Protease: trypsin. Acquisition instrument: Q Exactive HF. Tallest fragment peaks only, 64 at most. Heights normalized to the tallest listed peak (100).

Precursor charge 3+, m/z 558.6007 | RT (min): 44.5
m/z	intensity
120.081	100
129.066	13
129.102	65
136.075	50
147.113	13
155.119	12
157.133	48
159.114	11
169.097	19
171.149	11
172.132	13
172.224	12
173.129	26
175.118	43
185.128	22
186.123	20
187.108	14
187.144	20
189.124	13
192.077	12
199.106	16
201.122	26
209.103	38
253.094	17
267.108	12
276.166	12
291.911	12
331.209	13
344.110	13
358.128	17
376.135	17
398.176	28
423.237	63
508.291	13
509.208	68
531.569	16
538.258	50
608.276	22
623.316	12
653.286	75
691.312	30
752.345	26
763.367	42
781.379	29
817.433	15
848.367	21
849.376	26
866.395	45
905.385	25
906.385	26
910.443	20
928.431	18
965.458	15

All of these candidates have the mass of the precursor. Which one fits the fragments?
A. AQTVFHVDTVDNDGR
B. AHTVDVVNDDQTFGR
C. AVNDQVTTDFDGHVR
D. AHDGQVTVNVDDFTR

Which one? D, AHDGQVTVNVDDFTR.

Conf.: high
What each peak is:
120.081 → immonium F
173.129 → internal-VT-CO
175.118 → y1+
201.122 → internal-VT
209.103 → b2+
253.094 → internal-HD
276.166 → y2+
423.237 → y3+
509.208 → b5+
538.258 → y4+
608.276 → b6+
653.286 → y5+
691.312 → b7-H2O+
752.345 → y6+
849.376 → y7-NH3+
866.395 → y7+
965.458 → y8+